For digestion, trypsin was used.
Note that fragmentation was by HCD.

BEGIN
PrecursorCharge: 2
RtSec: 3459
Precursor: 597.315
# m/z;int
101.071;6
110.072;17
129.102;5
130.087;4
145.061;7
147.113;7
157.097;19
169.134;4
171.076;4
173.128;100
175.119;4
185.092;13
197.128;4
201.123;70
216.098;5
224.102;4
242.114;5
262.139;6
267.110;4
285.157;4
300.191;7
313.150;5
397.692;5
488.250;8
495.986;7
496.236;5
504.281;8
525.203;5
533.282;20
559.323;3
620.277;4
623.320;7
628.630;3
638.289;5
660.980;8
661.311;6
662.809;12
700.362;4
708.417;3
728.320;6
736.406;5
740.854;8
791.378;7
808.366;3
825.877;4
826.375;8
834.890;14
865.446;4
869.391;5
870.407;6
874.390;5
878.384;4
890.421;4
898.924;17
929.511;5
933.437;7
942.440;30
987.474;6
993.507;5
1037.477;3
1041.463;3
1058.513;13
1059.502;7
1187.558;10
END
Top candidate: TVQEISTM[Oxidation]IR
Reliability: high, 99%
Competing matches: n/a
Chemical formula: C49H88N14O18S
Calculated mass: 1192.6122 Da
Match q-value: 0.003
Peptide ends: one end was not made by the enzyme
Order not fixed by the main ion series: T1-V2, S6-I9
Peaks accounted for:
imm. Q 101.071
a_2 173.128
y_1 175.119
b_2 201.123
y_8-H2O++ 488.250
y_5-CH4SO 559.323
y_5 623.320
y_6 736.406
y_7 865.446
y_8-CH4SO 929.511
y_8 993.507